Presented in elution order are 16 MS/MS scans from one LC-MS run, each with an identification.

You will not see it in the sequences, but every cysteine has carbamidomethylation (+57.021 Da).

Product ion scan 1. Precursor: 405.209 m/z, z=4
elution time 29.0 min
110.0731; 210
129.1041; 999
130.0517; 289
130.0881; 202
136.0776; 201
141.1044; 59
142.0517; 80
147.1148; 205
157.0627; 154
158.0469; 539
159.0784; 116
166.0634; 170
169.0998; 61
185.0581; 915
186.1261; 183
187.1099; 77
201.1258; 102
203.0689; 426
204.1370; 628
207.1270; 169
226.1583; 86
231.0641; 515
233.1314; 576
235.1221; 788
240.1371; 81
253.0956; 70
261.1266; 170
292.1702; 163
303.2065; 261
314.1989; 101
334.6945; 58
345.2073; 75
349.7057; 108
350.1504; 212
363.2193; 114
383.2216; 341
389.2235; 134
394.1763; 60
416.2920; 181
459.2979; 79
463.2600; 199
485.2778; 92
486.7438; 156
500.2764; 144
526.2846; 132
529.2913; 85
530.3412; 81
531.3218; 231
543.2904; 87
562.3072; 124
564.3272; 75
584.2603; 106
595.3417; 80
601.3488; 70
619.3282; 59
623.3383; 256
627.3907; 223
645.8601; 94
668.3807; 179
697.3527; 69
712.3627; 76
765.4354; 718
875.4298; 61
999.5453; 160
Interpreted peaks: 129.1041 y1-H2O, 765.4354 y7, 204.1370 y2, 231.0641 b2, 203.0689 a2, 383.2216 y7++, 303.2065 y3, 623.3383 int. PYKPH, 531.3218 y5, 350.1504 int. PHD, 110.0731 Imm-H, 147.1148 y1, 130.0881 y1-NH3, 136.0776 Imm-Y, 463.2600 y12+++, 186.1261 y2-H2O, 416.2920 y4, 668.3807 y6, 999.5453 y9, 500.2764 y9++, 389.2235 int. PYK, 526.2846 int. YKPH, 562.3072 int. PHDLV, 363.2193 int. KPH, 645.8601 y11++, 187.1099 y2-NH3, 564.3272 y10++, 697.3527 int. PHPHDL, 619.3282 int. PHDLVG, 334.6945 y6++
Peptide: N[Deamidated]DPYKPHPHDLVGK
Posterior probability: 0.99
Taxon: Homo sapiens

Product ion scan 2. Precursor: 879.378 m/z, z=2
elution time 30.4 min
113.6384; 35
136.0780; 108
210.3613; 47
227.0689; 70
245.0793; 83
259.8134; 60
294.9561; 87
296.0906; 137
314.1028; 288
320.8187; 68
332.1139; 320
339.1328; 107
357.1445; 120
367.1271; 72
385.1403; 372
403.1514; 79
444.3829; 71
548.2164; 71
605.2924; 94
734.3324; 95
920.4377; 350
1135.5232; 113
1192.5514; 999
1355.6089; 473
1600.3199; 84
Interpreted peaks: 1192.5514 y11, 1355.6089 y12, 385.1403 b4-H2O, 920.4377 y8, 332.1139 b3, 314.1028 b3-H2O, 1135.5232 y10, 136.0780 Imm-Y, 734.3324 y6, 605.2924 y5, 245.0793 b2, 403.1514 b4, 548.2164 b5-H2O, 227.0689 b2-H2O
Peptide: EDSAYGSQSVEQ[Deamidated]EAEK
Posterior probability: 0.90
Taxon: Homo sapiens

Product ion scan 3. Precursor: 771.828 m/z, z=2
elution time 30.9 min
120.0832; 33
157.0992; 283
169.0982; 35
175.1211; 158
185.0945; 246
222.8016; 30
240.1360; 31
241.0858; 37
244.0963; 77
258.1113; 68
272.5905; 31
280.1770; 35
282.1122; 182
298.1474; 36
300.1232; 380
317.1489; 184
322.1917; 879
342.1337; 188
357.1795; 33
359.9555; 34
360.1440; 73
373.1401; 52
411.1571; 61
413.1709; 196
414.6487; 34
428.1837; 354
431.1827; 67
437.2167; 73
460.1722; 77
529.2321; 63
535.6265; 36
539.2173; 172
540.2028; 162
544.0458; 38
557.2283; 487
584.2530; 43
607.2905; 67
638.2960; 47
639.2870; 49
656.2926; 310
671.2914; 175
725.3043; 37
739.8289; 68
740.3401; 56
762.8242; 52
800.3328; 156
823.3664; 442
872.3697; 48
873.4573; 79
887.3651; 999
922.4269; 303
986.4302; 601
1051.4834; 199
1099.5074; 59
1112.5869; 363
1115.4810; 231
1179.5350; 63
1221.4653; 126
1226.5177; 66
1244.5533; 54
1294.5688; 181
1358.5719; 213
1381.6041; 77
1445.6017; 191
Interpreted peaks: 887.3651 y7, 322.1917 y2, 986.4302 y8, 557.2283 b5, 823.3664 y7-CH4SO, 300.1232 b3, 428.1837 b4, 656.2926 b6, 157.0992 a2, 185.0945 b2, 1115.4810 y9, 1358.5719 y11, 1051.4834 y9-CH4SO, 1445.6017 y12, 282.1122 b3-H2O, 1294.5688 y11-CH4SO, 671.2914 y5, 539.2173 b5-H2O, 540.2028 b5-NH3, 175.1211 y1, 800.3328 y6, 1221.4653 b11, 1381.6041 y12-CH4SO, 460.1722 int. SDQE, 244.0963 int. DQ, 437.2167 y3, 258.1113 int. QE, 739.8289 precursor-CH4SO++, 607.2905 y5-CH4SO, 1226.5177 y10-NH3, 529.2321 a5, 1179.5350 y10-CH4SO, 411.1571 b4-NH3, 762.8242 precursor-H2O++, 373.1401 int. DQE, 872.3697 b8, 584.2530 y4, 120.0832 Imm-F, 357.1795 int. QEV
Peptide: PSDQEVSESM[Oxidation]DFR
Posterior probability: 0.99
Taxon: Homo sapiens

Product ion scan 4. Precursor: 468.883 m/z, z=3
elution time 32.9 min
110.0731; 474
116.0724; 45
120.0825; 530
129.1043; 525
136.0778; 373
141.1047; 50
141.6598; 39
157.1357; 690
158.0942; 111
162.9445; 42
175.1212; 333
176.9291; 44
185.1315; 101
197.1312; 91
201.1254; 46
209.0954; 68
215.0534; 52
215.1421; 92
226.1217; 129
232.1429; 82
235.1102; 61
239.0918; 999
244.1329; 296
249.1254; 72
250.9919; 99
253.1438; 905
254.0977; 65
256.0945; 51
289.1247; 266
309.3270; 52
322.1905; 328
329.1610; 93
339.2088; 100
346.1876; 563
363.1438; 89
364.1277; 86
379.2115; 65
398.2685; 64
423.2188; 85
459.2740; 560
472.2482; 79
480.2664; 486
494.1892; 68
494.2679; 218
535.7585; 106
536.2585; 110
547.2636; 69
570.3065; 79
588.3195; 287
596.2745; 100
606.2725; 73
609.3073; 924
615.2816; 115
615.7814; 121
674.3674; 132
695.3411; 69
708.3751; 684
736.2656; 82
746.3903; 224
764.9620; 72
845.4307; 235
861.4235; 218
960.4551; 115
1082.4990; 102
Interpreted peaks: 609.3073 y5, 708.3751 y6, 120.0825 Imm-F, 129.1043 a1, 480.2664 y4, 110.0731 Imm-H, 175.1212 y1, 322.1905 y2, 845.4307 y7, 615.7814 y10-H2O++, 960.4551 y8, 158.0942 y1-NH3, 536.2585 y9-NH3++, 535.7585 y9-H2O++, 423.2188 y7++, 379.2115 y3
Peptide: [Carbamyl]-LCQDHVETGFR
Posterior probability: 0.90
Taxon: Homo sapiens

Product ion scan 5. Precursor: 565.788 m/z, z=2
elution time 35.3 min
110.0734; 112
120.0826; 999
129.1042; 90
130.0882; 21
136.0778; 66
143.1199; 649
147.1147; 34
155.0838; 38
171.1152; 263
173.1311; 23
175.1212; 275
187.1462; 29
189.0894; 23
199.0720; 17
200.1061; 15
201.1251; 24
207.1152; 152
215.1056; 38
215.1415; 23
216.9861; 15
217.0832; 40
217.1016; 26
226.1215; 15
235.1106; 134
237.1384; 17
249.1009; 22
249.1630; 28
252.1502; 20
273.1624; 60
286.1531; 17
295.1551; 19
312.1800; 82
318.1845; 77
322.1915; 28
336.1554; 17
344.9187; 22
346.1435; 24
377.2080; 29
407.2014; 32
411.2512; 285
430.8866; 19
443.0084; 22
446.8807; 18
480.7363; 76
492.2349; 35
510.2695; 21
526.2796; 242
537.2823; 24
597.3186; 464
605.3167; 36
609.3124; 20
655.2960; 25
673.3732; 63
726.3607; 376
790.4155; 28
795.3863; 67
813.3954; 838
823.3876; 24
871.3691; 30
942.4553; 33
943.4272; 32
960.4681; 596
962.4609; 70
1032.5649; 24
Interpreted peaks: 120.0826 Imm-F, 813.3954 y7, 143.1199 a2, 960.4681 y8, 597.3186 y5, 726.3607 y6, 411.2512 y3, 175.1212 y1, 171.1152 b2, 526.2796 y4, 207.1152 int. FS-CO, 235.1106 int. FS, 110.0734 Imm-H, 312.1800 y2, 318.1845 b3, 480.7363 y8++, 795.3863 y7-H2O, 217.0832 int. SQ[Deamidated], 215.1056 int. DV, 942.4553 y8-H2O, 407.2014 y7++, 217.1016 int. FS-H2O, 537.2823 y9++, 189.0894 int. SQ[Deamidated]-CO, 295.1551 y2-NH3, 199.0720 int. SQ[Deamidated]-H2O, 237.1384 int. VH
Peptide: GIFSQ[Deamidated]ADVHR
Posterior probability: 0.99
Taxon: Homo sapiens

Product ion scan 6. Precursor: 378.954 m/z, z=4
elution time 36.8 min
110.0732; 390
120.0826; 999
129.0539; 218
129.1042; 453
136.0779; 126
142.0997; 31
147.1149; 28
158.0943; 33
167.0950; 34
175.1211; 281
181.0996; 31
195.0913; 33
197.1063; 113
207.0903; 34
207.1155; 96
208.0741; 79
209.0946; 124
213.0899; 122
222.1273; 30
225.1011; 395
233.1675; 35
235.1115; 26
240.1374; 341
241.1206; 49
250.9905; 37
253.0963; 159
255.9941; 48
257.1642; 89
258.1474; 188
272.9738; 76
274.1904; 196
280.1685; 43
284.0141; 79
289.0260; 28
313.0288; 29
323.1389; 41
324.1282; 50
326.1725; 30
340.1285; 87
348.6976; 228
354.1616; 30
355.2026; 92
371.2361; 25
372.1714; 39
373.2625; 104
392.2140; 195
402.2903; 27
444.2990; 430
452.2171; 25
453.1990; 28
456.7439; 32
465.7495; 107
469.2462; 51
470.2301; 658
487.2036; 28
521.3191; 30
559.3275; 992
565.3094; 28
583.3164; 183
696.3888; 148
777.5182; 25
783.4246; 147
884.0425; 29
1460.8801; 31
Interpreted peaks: 120.0826 Imm-F, 559.3275 y5, 470.2301 b4, 444.2990 y4, 225.1011 int. SH, 110.0732 Imm-H, 240.1374 b2-H2O, 175.1211 y1, 348.6976 y6++, 274.1904 y2, 392.2140 y7++, 258.1474 b2, 583.3164 b5, 253.0963 int. HD, 696.3888 y6, 783.4246 y7, 213.0899 int. PN[Deamidated], 197.1063 int. SH-CO, 465.7495 y8++, 373.2625 y3, 207.1155 int. FS-CO, 355.2026 b3, 257.1642 y2-NH3, 340.1285 int. SHD, 241.1206 b2-NH3, 280.1685 y5++, 372.1714 int. FSH, 207.0903 int. SH-H2O, 158.0943 y1-NH3, 456.7439 y8-H2O++, 354.1616 int. FSH-H2O, 565.3094 b5-H2O, 487.2036 int. FSHD, 235.1115 int. FS, 452.2171 b4-H2O
Peptide: KEPN[Deamidated]LFSHDAVVR
Posterior probability: 0.99
Taxon: Homo sapiens

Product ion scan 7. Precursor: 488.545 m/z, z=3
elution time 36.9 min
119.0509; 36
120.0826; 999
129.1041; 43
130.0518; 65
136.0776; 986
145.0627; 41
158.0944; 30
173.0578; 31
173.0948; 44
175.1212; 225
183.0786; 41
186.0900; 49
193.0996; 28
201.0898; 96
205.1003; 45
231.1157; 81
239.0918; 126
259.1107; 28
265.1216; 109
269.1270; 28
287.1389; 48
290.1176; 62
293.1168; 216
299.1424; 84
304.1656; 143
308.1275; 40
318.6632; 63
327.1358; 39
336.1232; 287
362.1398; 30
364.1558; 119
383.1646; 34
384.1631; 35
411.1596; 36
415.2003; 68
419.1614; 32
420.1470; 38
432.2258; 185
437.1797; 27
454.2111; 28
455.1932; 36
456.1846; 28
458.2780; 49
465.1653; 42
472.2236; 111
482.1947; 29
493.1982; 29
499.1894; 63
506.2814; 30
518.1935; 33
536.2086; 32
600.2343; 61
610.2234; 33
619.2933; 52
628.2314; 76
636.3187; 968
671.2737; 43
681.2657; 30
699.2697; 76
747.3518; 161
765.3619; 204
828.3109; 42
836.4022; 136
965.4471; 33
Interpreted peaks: 120.0826 Imm-F, 136.0776 Imm-Y, 636.3187 y5, 336.1232 b3, 175.1212 y1, 293.1168 int. YE, 765.3619 y6, 432.2258 y3, 747.3518 y6-H2O, 304.1656 y2, 836.4022 y7, 364.1558 int. YEA, 472.2236 y4-NH3, 265.1216 int. YE-CO, 201.0898 int. EA, 299.1424 int. YY-CO, 699.2697 b6, 628.2314 b5, 415.2003 y3-NH3, 499.1894 b4, 318.6632 y5++, 600.2343 a5, 619.2933 y5-NH3, 186.0900 int. GQ, 287.1389 y2-NH3, 205.1003 int. FG, 173.0948 int. EA-CO, 671.2737 a6, 828.3109 b7, 145.0627 a2, 183.0786 int. EA-H2O, 308.1275 a3, 327.1358 int. YY, 384.1631 int. GYY, 965.4471 y8, 610.2234 b5-H2O, 173.0578 b2, 158.0944 y1-NH3, 681.2657 b6-H2O, 493.1982 int. YEAE, 456.1846 int. YYE
Peptide: DGYYEAEFGQER
Posterior probability: 0.99
Taxon: Homo sapiens

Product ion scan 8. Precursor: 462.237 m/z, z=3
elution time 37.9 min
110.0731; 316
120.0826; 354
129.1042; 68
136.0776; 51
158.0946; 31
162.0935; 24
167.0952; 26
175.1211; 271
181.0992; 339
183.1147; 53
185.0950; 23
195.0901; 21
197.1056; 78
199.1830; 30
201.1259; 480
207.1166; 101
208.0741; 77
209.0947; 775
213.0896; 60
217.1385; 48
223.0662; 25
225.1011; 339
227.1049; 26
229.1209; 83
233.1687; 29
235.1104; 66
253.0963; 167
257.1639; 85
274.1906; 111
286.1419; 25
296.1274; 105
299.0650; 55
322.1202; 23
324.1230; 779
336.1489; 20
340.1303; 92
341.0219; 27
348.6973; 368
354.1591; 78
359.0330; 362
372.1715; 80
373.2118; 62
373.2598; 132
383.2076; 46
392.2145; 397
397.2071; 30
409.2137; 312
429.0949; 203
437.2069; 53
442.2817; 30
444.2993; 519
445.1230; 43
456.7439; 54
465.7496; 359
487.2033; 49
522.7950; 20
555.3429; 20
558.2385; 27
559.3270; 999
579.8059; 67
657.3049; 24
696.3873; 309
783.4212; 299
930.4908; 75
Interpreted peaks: 559.3270 y5, 324.1230 b3-H2O, 209.0947 b2-H2O, 444.2993 y4, 201.1259 int. N[Deamidated]L-CO, 392.2145 y7++, 348.6973 y6++, 465.7496 y8++, 120.0826 Imm-F, 225.1011 int. SH, 110.0731 Imm-H, 696.3873 y6, 783.4212 y7, 175.1211 y1, 253.0963 int. HD, 373.2598 y3, 274.1906 y2, 207.1166 int. FS-CO, 340.1303 int. SHD, 257.1639 y2-NH3, 229.1209 int. N[Deamidated]L, 372.1715 int. FSH, 354.1591 int. FSH-H2O, 197.1056 int. SH-CO, 930.4908 y8, 579.8059 y10++, 235.1104 int. FS, 213.0896 int. PN[Deamidated], 456.7439 y8-H2O++, 437.2069 b4-H2O, 487.2033 int. FSHD, 383.2076 y7-H2O++, 158.0946 y1-NH3, 227.1049 b2, 286.1419 int. DAV, 185.0950 int. PN[Deamidated]-CO, 322.1202 int. SHD-H2O
Peptide: EPN[Deamidated]LFSHDAVVR
Posterior probability: 0.99
Taxon: Homo sapiens

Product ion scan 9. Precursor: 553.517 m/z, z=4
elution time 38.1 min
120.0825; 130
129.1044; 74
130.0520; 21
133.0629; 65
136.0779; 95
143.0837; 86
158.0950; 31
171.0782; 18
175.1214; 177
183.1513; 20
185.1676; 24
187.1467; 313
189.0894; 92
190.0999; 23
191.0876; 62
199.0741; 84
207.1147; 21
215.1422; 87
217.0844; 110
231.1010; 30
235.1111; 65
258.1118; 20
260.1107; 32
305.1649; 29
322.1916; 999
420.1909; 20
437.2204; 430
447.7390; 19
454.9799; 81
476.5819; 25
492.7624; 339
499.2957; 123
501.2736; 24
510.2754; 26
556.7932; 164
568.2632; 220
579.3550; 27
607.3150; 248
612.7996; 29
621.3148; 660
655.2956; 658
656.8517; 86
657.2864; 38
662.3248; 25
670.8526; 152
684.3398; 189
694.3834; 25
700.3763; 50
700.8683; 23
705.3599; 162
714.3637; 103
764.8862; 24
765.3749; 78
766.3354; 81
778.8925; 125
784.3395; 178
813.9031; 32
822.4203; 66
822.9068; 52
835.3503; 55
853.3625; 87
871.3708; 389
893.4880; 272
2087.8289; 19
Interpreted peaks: 322.1916 y2, 621.3148 b10++, 655.2956 y5, 437.2204 y3, 871.3708 y7, 492.7624 b8++, 568.2632 y4, 784.3395 y6, 175.1214 y1, 556.7932 b9++, 705.3599 b12-H2O++, 670.8526 b11++, 120.0825 Imm-F, 778.8925 b13++, 217.0844 int. SE, 714.3637 b12++, 189.0894 int. SE-CO, 853.3625 y7-H2O, 199.0741 int. SE-H2O, 766.3354 y6-H2O, 260.1107 b2, 158.0950 y1-NH3, 612.7996 b10-NH3++, 305.1649 y2-NH3, 476.5819 b12+++, 258.1118 int. QE, 420.1909 y3-NH3
Peptide: MQLRRPSDQEVSESMDFR
Posterior probability: 0.99
Taxon: Homo sapiens

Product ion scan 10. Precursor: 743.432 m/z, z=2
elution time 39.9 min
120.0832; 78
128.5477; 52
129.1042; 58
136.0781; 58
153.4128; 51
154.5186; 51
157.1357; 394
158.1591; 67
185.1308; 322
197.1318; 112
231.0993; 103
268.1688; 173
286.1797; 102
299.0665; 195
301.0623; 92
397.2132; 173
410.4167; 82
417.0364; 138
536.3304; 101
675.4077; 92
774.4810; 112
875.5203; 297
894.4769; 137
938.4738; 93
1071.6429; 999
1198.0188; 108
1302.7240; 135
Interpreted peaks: 1071.6429 y9, 157.1357 a2, 185.1308 b2, 875.5203 y7, 268.1688 b3-H2O, 397.2132 b4-H2O, 197.1318 int. PV, 774.4810 y6, 231.0993 int. TE, 286.1797 b3, 536.3304 y9++, 675.4077 y5
Peptide: AITEPVTVKMQLR
Posterior probability: 0.90
Taxon: Homo sapiens

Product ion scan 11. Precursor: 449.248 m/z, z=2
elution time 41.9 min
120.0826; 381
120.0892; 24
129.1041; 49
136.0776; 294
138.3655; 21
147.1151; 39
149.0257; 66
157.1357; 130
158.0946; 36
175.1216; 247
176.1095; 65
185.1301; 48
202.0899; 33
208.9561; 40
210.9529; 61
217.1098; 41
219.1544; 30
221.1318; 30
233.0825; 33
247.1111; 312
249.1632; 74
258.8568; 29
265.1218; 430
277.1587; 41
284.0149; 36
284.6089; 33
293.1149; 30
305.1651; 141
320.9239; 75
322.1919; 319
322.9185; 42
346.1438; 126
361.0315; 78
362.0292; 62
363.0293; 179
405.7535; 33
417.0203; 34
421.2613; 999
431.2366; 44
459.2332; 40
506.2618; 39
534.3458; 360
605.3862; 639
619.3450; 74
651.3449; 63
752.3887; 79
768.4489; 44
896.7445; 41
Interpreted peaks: 421.2613 y3, 605.3862 y5, 265.1218 a2, 120.0826 Imm-F, 534.3458 y4, 322.1919 y2, 136.0776 Imm-Y, 175.1216 y1, 305.1651 y2-NH3, 157.1357 int. AI-CO, 346.1438 b3-H2O, 185.1301 int. AI, 768.4489 y6, 459.2332 b4-H2O, 158.0946 y1-NH3, 293.1149 b2
Peptide: Q[Deamidated]YAIVFR
Posterior probability: 0.99
Taxon: Homo sapiens

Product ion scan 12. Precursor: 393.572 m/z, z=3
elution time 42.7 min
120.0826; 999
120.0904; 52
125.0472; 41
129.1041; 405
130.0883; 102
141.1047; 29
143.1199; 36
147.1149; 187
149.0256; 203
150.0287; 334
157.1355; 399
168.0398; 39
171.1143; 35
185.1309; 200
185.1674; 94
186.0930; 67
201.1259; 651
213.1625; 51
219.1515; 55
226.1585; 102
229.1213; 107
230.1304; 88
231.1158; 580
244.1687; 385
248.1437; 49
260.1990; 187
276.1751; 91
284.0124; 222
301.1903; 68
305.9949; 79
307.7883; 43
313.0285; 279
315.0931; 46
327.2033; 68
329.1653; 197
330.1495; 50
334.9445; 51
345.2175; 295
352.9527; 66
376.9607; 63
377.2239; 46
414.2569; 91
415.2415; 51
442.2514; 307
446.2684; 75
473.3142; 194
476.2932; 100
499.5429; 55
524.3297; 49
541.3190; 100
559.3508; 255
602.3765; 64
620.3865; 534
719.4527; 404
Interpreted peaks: 120.0826 Imm-F, 620.3865 y5, 129.1041 y1-H2O, 719.4527 y6, 157.1355 int. AI-CO, 244.1687 y2, 442.2514 b4-H2O, 345.2175 y3, 185.1309 int. AI, 329.1653 b3-H2O, 473.3142 y4, 147.1149 y1, 130.0883 y1-NH3, 226.1585 y2-H2O, 476.2932 int. VFKT, 541.3190 b5-H2O, 185.1674 int. IV-CO, 276.1751 int. FK, 327.2033 y3-H2O, 602.3765 y5-H2O, 213.1625 int. IV, 330.1495 b3-NH3, 248.1437 a2, 377.2239 int. FKT
Peptide: QFAIVFKTPK
Posterior probability: 0.99
Taxon: Homo sapiens

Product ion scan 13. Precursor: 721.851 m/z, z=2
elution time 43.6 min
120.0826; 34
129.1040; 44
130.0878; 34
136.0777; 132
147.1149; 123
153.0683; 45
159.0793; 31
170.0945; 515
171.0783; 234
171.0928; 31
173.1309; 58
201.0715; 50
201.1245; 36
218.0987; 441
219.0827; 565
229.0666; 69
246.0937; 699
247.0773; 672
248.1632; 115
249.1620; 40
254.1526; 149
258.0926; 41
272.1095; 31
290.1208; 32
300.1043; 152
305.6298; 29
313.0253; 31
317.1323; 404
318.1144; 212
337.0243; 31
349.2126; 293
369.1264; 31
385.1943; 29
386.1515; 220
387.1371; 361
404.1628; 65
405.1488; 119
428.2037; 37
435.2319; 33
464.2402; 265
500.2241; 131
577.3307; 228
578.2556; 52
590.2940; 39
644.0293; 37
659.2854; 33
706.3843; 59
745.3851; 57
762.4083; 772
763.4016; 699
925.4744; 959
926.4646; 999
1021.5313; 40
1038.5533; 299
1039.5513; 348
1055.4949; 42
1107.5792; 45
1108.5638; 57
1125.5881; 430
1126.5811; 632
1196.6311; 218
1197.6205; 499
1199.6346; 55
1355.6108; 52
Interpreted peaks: 925.4744 y8, 762.4083 y7, 247.0773 b2, 219.0827 a2, 1125.5881 y10, 387.1371 b4-H2O, 1039.5513 y9 13C, 1038.5533 y9, 349.2126 y3, 464.2402 y4, 577.3307 y5, 1196.6311 y11, 318.1144 b3, 300.1043 b3-H2O, 136.0777 Imm-Y, 500.2241 b5-H2O, 147.1149 y1, 405.1488 b4, 248.1632 y2, 229.0666 b2-H2O, 173.1309 int. SL-CO, 745.3851 y7-NH3, 1108.5638 y10-NH3, 1107.5792 y10-H2O, 129.1040 y1-H2O, 1021.5313 y9-NH3, 201.1245 int. SL, 130.0878 y1-NH3, 435.2319 int. ASLY, 290.1208 a3, 159.0793 int. AS
Peptide: N[Deamidated]MASLYGQLDTTK
Posterior probability: 0.95
Taxon: Homo sapiens

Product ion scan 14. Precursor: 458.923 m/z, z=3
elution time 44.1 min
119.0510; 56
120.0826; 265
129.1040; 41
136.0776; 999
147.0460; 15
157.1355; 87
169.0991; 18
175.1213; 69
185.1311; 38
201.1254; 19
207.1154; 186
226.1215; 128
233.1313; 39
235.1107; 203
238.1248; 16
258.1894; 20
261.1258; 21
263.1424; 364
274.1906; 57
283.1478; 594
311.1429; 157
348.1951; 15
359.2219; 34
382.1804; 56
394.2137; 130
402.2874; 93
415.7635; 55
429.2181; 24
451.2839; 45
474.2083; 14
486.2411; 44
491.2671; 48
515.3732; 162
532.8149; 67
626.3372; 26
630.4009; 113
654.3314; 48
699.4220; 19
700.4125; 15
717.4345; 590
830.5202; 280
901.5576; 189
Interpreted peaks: 136.0776 Imm-Y, 283.1478 a2, 717.4345 y6, 830.5202 y7, 120.0826 Imm-F, 235.1107 int. YA, 901.5576 y8, 207.1154 int. YA-CO, 515.3732 y4, 311.1429 b2, 630.4009 y5, 402.2874 y3, 157.1355 int. AI-CO, 175.1213 y1, 532.8149 y9++, 274.1906 y2, 382.1804 int. FYA, 415.7635 y7++, 451.2839 y8++, 185.1311 int. AI, 359.2219 y6++, 258.1894 y4++, 201.1254 int. IS, 699.4220 y6-H2O, 700.4125 y6-NH3, 348.1951 int. YAI, 474.2083 b3
Peptide: YFYAISDIKVR
Posterior probability: 0.99
Taxon: Homo sapiens

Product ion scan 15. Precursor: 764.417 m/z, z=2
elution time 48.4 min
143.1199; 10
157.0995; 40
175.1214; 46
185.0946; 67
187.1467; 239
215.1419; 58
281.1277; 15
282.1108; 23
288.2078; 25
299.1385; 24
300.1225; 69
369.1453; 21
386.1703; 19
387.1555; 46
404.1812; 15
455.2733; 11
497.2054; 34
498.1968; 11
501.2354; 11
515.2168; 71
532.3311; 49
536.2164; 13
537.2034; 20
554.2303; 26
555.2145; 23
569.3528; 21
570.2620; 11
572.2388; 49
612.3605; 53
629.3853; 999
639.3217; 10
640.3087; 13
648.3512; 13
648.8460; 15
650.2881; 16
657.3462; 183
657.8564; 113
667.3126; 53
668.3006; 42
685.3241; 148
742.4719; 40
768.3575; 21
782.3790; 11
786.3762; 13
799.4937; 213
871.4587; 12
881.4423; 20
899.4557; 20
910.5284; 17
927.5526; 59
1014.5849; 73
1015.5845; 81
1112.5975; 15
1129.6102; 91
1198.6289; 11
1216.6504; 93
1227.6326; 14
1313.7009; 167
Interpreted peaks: 629.3853 y5, 187.1467 a2, 799.4937 y7, 1313.7009 y12, 1216.6504 y11, 1129.6102 y10, 1015.5845 y9 13C, 1014.5849 y9, 515.2168 int. PSN[Deamidated]SQ, 300.1225 int. PSN[Deamidated], 185.0946 int. PS, 927.5526 y8, 215.1419 b2, 612.3605 y5-NH3, 532.3311 y4, 572.2388 int. PSN[Deamidated]SQG, 175.1214 y1, 387.1555 int. PSN[Deamidated]S, 157.0995 int. PS-CO, 742.4719 y6, 288.2078 y2, 282.1108 int. PSN[Deamidated]-H2O, 768.3575 b8-H2O, 899.4557 b9, 881.4423 b9-H2O, 910.5284 y8-NH3, 1112.5975 y10-NH3, 648.8460 y12-NH3++, 786.3762 b8, 648.3512 y12-H2O++, 871.4587 a9, 1198.6289 y11-H2O, 455.2733 int. IPPF
Peptide: TLPSN[Deamidated]SQGIPPFLR
Posterior probability: 0.99
Taxon: Homo sapiens

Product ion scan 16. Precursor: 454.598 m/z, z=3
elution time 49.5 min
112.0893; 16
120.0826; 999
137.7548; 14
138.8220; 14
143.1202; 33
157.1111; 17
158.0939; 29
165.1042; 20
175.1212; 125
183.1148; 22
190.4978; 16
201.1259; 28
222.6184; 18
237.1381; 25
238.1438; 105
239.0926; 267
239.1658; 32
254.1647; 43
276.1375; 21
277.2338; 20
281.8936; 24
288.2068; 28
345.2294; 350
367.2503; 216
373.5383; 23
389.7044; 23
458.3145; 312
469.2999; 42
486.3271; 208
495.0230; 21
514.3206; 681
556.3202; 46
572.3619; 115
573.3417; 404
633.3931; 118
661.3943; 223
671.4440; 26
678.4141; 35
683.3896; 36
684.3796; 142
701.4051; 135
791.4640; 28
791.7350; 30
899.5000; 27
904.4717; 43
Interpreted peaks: 120.0826 Imm-F, 514.3206 b4, 573.3417 y5, 345.2294 y3, 458.3145 y4, 661.3943 b5, 367.2503 b3, 486.3271 a4, 684.3796 y6-NH3, 701.4051 y6, 175.1212 y1, 633.3931 a5, 556.3202 y5-NH3, 254.1647 b2, 904.4717 b7, 158.0939 y1-NH3, 288.2068 y2, 237.1381 b2-NH3, 276.1375 int. FQ, 157.1111 y1-H2O, 112.0893 Imm-R-NH3
Peptide: RPLFFQN[Deamidated]LGIR
Posterior probability: 0.98
Taxon: Homo sapiens

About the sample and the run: Origin (species): Homo sapiens. The enzyme used for digestion was trypsin. Fragmentation = HCD.